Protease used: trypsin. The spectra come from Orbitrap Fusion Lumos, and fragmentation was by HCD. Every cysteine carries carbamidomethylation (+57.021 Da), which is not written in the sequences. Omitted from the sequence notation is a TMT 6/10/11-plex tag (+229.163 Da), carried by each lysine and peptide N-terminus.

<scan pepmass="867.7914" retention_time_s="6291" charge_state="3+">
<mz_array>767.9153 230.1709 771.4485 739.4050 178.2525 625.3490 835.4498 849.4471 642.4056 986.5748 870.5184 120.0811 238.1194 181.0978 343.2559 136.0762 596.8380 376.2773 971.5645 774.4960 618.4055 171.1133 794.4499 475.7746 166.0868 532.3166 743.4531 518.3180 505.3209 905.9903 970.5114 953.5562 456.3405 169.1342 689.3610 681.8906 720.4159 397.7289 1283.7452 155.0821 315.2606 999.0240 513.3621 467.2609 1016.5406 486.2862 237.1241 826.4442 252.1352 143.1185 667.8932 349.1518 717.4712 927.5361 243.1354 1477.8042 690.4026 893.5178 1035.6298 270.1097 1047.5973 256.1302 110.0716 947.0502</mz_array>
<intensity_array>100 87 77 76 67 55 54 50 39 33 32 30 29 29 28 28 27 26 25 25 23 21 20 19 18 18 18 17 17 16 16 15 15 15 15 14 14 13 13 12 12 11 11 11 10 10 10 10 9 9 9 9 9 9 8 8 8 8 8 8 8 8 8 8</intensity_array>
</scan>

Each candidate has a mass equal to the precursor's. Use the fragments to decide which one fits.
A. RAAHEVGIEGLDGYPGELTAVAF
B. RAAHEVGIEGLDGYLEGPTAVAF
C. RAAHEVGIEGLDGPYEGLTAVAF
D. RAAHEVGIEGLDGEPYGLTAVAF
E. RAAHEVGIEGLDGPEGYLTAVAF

The answer is B, RAAHEVGIEGLDGYLEGPTAVAF.

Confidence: 99%
Fragment annotation: 110.07 is H immonium, 120.08 is F immonium, 136.08 is Y immonium, 166.09 is y1, 230.17 is intact tag, 237.12 is y2, 238.12 is internal GPT-H2O, 256.13 is internal GPT, 397.73 is b5^2+, 467.26 is b7-NH3^2+, 475.77 is b7^2+, 532.32 is b8^2+, 596.84 is b9^2+, 625.35 is b10^2+, 681.89 is b11^2+, 739.41 is b12^2+, 767.92 is b13^2+, 794.45 is b5, 849.45 is b14^2+, 893.52 is b6, 905.99 is b15^2+, 970.51 is b16^2+, 999.02 is b17^2+, 1477.80 is b12